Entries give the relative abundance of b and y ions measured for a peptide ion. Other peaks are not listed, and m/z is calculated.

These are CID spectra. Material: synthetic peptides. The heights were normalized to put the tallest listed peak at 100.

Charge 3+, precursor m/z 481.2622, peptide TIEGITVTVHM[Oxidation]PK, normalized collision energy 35
* 147.113: 1 <y1>
* 196.104: 1 <y3²⁺>
* 215.139: 15 <b2>
* 244.166: 1 <y2>
* 264.634: 1 <y4²⁺>
* 314.168: 1 <y5²⁺>
* 344.182: 3 <b3>
* 401.203: 1 <b4>
* 414.226: 1 <y7²⁺>
* 464.750: 6 <y8²⁺>
* 514.287: 1 <b5>
* 526.293: 1 <b10²⁺>
* 528.260: 2 <y4>
* 549.802: 13 <y10²⁺>
* 599.810: 1 <b11²⁺>
* 614.324: 51 <y11²⁺>
* 615.335: 100 <b6>
* 627.328: 1 <y5>
* 648.337: 1 <b12²⁺>
* 670.866: 2 <y12²⁺>
* 714.403: 1 <b7>
* 728.376: 2 <y6>
* 815.451: 1 <b8>
* 827.444: 1 <y7>
* 914.519: 1 <b9>
* 928.492: 1 <y8>
* 1041.576: 1 <y9>
* 1051.578: 1 <b10>
* 1098.598: 1 <y10>
* 1198.614: 1 <b11>

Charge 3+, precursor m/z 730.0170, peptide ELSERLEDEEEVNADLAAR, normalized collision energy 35
* 215.642: 2 <y4²⁺>
* 243.134: 4 <b2>
* 246.156: 15 <y2>
* 273.156: 1 <y5²⁺>
* 308.158: 1 <b5²⁺>
* 317.193: 26 <y3>
* 330.166: 3 <b3>
* 365.696: 5 <y7²⁺>
* 415.230: 10 <y8²⁺>
* 429.222: 5 <b7²⁺>
* 430.277: 63 <y4>
* 459.209: 2 <b4>
* 479.751: 3 <y9²⁺>
* 544.273: 6 <y10²⁺>
* 545.304: 71 <y5>
* 551.257: 8 <b9²⁺>
* 608.794: 15 <y11²⁺>
* 615.310: 31 <b5>
* 615.778: 31 <b10²⁺>
* 616.341: 85 <y6>
* 666.307: 27 <y12²⁺>
* 680.299: 100 <b11²⁺>
* 729.833: 1 <b12²⁺>
* 786.855: 38 <b13²⁺>
* 787.371: 38 <y14²⁺>
* 822.373: 63 <b14²⁺>
* 829.453: 38 <y8>
* 857.436: 15 <b7>
* 865.421: 7 <y15²⁺>
* 879.887: 29 <b15²⁺>
* 929.943: 4 <y16²⁺>
* 936.429: 18 <b16²⁺>
* 958.495: 21 <y9>
* 972.463: 57 <b8>
* 973.458: 36 <y17²⁺>
* 1087.538: 7 <y10>
* 1101.506: 11 <b9>
* 1216.580: 6 <y11>
* 1230.548: 10 <b10>
* 1331.607: 2 <y12>
* 1359.591: 12 <b11>
* 1458.659: 4 <b12>
* 1460.650: 1 <y13>
* 1573.734: 1 <y14>

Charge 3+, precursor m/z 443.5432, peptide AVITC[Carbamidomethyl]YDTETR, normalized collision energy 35
* 171.113: 100 <b2>
* 175.119: 3 <y1>
* 203.108: 1 <y3²⁺>
* 253.632: 1 <y4²⁺>
* 276.167: 6 <y2>
* 284.197: 34 <b3>
* 385.245: 15 <b4>
* 405.209: 4 <y3>
* 472.693: 4 <y7²⁺>
* 506.257: 5 <y4>
* 523.216: 20 <y8²⁺>
* 545.275: 8 <b5>
* 579.758: 56 <y9²⁺>
* 621.284: 6 <y5>
* 629.293: 2 <y10²⁺>
* 708.339: 2 <b6>
* 784.347: 1 <y6>
* 823.365: 1 <b7>
* 944.378: 1 <y7>
* 1045.426: 1 <y8>

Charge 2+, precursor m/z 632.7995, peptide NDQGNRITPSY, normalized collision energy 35
* 182.081: 1 <y1>
* 230.077: 1 <b2>
* 269.113: 4 <y2>
* 343.154: 1 <b6²⁺>
* 358.136: 2 <b3>
* 366.166: 59 <y3>
* 415.157: 1 <b4>
* 450.220: 1 <b8²⁺>
* 454.235: 1 <y8²⁺>
* 467.214: 14 <y4>
* 498.746: 2 <b9²⁺>
* 518.265: 4 <y9²⁺>
* 529.200: 1 <b5>
* 542.263: 22 <b10²⁺>
* 575.778: 3 <y10²⁺>
* 580.298: 1 <y5>
* 685.301: 3 <b6>
* 736.399: 1 <y6>
* 798.385: 14 <b7>
* 850.442: 1 <y7>
* 899.433: 100 <b8>
* 907.463: 4 <y8>
* 1035.522: 2 <y9>
* 1083.518: 1 <b10>
* 1150.549: 1 <y10>

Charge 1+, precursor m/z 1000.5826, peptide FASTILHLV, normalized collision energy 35
* 368.229: 7 <y3>
* 481.313: 7 <y4>
* 520.277: 2 <b5>
* 594.397: 3 <y5>
* 633.361: 3 <b6>
* 695.445: 3 <y6>
* 770.420: 44 <b7>
* 782.477: 6 <y7>
* 853.514: 1 <y8>
* 883.504: 100 <b8>

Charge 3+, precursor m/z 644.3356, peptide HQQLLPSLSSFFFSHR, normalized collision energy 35
* 200.109: 1 <y3²⁺>
* 254.137: 2 <b4²⁺>
* 266.125: 10 <b2>
* 310.679: 3 <b5²⁺>
* 312.178: 6 <y2>
* 347.177: 6 <y5²⁺>
* 359.206: 5 <b6²⁺>
* 394.183: 14 <b3>
* 399.210: 22 <y3>
* 402.722: 2 <b7²⁺>
* 420.711: 8 <y6²⁺>
* 459.264: 5 <b8²⁺>
* 464.227: 11 <y7²⁺>
* 502.780: 16 <b9²⁺>
* 507.267: 29 <b4>
* 507.743: 29 <y8²⁺>
* 546.278: 52 <y4>
* 546.296: 52 <b10²⁺>
* 564.285: 8 <y9²⁺>
* 620.352: 100 <b5>
* 656.328: 36 <y11²⁺>
* 693.347: 77 <y5>
* 693.364: 77 <b12²⁺>
* 712.870: 18 <y12²⁺>
* 717.404: 3 <b6>
* 766.898: 7 <b13²⁺>
* 769.412: 20 <y13²⁺>
* 804.436: 15 <b7>
* 810.414: 4 <b14²⁺>
* 833.441: 51 <y14²⁺>
* 840.415: 36 <y6>
* 878.944: 10 <b15²⁺>
* 897.470: 22 <y15²⁺>
* 917.520: 14 <b8>
* 927.447: 28 <y7>
* 1004.552: 7 <b9>
* 1014.479: 33 <y8>
* 1091.584: 6 <b10>
* 1127.563: 3 <y9>
* 1214.595: 3 <y10>
* 1238.653: 6 <b11>
* 1311.648: 15 <y11>
* 1424.732: 1 <y12>
* 1532.790: 1 <b13>
* 1537.816: 1 <y13>
* 1619.822: 1 <b14>

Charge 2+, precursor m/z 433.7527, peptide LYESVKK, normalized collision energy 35
* 147.113: 4 <y1>
* 231.158: 1 <y4²⁺>
* 275.208: 2 <y2>
* 277.155: 22 <b2>
* 360.700: 1 <b6²⁺>
* 374.276: 2 <y3>
* 377.211: 10 <y6²⁺>
* 406.197: 5 <b3>
* 461.308: 18 <y4>
* 493.229: 1 <b4>
* 590.351: 100 <y5>
* 592.298: 4 <b5>
* 720.393: 2 <b6>
* 753.414: 23 <y6>

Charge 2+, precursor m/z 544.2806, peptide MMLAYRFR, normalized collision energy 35
* 175.119: 27 <y1>
* 263.088: 85 <b2>
* 321.180: 10 <y4²⁺>
* 322.187: 56 <y2>
* 356.698: 14 <y5²⁺>
* 376.172: 51 <b3>
* 413.240: 88 <y6²⁺>
* 447.209: 12 <b4>
* 457.225: 5 <b7²⁺>
* 478.288: 51 <y3>
* 478.760: 51 <y7²⁺>
* 610.273: 6 <b5>
* 641.352: 35 <y4>
* 712.389: 55 <y5>
* 766.374: 100 <b6>
* 825.473: 43 <y6>
* 913.442: 61 <b7>
* 956.513: 6 <y7>

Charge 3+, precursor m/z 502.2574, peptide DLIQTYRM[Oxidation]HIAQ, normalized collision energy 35
* 147.076: 2 <y1>
* 218.114: 1 <y2>
* 229.118: 19 <b2>
* 308.150: 1 <y5²⁺>
* 331.198: 1 <y3>
* 342.202: 7 <b3>
* 386.200: 1 <y6²⁺>
* 467.732: 5 <y7²⁺>
* 468.257: 3 <y4>
* 470.261: 2 <b4>
* 518.256: 7 <y8²⁺>
* 519.258: 6 <b8²⁺>
* 571.309: 2 <b5>
* 582.285: 39 <y9²⁺>
* 587.787: 1 <b9²⁺>
* 615.292: 2 <y5>
* 638.827: 100 <y10²⁺>
* 644.329: 4 <b10²⁺>
* 679.848: 12 <b11²⁺>
* 695.369: 1 <y11²⁺>
* 734.372: 1 <b6>
* 771.393: 1 <y6>
* 890.473: 1 <b7>
* 934.456: 1 <y7>
* 1035.504: 1 <y8>
* 1037.508: 1 <b8>

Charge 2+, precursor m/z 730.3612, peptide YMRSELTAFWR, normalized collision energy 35
* 295.111: 4 <b2>
* 334.147: 6 <b5²⁺>
* 361.198: 11 <y2>
* 397.221: 1 <y6²⁺>
* 441.213: 1 <b7²⁺>
* 451.212: 22 <b3>
* 476.731: 3 <b8²⁺>
* 505.259: 1 <y8²⁺>
* 508.267: 18 <y3>
* 538.244: 8 <b4>
* 550.266: 3 <b9²⁺>
* 579.304: 20 <y4>
* 583.309: 19 <y9²⁺>
* 643.305: 10 <b10²⁺>
* 648.830: 15 <y10²⁺>
* 667.287: 48 <b5>
* 680.352: 36 <y5>
* 780.371: 10 <b6>
* 793.436: 73 <y6>
* 881.419: 14 <b7>
* 922.478: 27 <y7>
* 952.456: 37 <b8>
* 1009.510: 100 <y8>
* 1099.524: 75 <b9>
* 1165.611: 1 <y9>
* 1285.603: 40 <b10>
* 1296.652: 1 <y10>